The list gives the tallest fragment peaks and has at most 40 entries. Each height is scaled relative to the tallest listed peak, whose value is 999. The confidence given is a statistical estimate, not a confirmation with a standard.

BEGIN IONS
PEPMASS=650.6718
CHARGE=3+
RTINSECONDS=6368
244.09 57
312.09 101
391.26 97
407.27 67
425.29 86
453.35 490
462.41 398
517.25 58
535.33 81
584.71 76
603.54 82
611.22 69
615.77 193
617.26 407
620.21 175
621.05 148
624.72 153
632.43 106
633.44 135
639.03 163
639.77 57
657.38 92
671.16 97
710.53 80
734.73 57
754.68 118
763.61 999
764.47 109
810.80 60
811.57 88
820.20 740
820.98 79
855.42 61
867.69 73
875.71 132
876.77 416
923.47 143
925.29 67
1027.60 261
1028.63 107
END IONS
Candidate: TPILGLDVW(diox)EHAYYLK
Assignment confidence: 85%
Alternatives: something unlisted [15%]
PTMs: dioxidation on W9
Chemical formula: C93H136N20O26
Theoretical neutral mass: 1948.9935 Da
Mass error: +0.1 ppm
Intensity explained: 60%
Backbone bonds with an ion: 8 of 15
Protein match: Superoxide dismutase [Mn/Fe] 1 (sodA, P0A0J1)
Location: 155-170
Order not fixed by the main ion series: L6-D7, V8-W9, E10-H11, A12-K16
Assignments: 657.38 -> y5; 923.47 -> y7; 462.41 -> y7^2+; 734.73 -> y11^2+; 763.61 -> y12^2+; 820.20 -> y13^2+; 876.77 -> y14^2+; 584.71 -> y14^3+; 925.29 -> y15^2+; 617.26 -> y15^3+; 312.09 -> b3; 425.29 -> b4; 710.53 -> b7; 1027.60 -> b9; 867.69 -> y14-H2O^2+; 407.27 -> b4-H2O; 1028.63 -> b9 13C

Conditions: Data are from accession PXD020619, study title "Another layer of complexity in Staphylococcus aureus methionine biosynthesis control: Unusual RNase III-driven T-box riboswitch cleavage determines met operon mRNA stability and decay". The sample analysed here came from Staphylococcus aureus subsp. aureus str. Newman. Sample details: strain: Newman; material: cells; medium: chemically defined medium without methionine; treatment: methionine addition after methionine deprivation; dose: 10 mM methionine; time: 60 min after methionine addition; method: Orbitrap Elite, label-free. The digestion used trypsin. Frag. method: CID. The fragment scans are low resolution (about ±0.5 m/z).